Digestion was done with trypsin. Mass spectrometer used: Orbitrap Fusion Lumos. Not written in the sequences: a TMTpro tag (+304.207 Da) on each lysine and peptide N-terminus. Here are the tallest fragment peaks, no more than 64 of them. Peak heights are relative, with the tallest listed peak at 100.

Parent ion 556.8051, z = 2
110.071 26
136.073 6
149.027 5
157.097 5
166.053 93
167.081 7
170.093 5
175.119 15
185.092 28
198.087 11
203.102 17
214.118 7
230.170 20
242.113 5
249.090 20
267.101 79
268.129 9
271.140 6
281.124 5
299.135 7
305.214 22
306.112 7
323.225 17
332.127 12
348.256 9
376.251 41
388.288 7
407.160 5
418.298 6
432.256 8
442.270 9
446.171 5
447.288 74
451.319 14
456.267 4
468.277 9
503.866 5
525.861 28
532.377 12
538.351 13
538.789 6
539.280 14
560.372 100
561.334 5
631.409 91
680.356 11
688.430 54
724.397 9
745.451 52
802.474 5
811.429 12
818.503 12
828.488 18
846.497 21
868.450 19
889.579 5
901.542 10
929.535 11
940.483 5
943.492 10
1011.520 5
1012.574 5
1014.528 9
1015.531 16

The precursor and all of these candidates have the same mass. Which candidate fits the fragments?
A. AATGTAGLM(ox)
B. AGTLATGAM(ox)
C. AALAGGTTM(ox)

AALAGGTTM(ox), listed as C. Matched b and y ions: 3 for A, 2 for B and 9 for C.

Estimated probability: 0.90
Fragment ions: {"b3": 560.372, "y1": 166.053, "b4": 631.409, "y2": 267.101, "b2": 447.288, "b5": 688.430, "b6": 745.451, "b1": 376.251, "cleaved tag": 305.214, "b7": 846.497, "y2-H2O": 249.090, "b7-H2O": 828.488, "y2-CH4SO": 203.102, "a7": 818.503, "a3": 532.377, "b8-H2O": 929.535, "a1": 348.256, "y4-H2O": 407.160}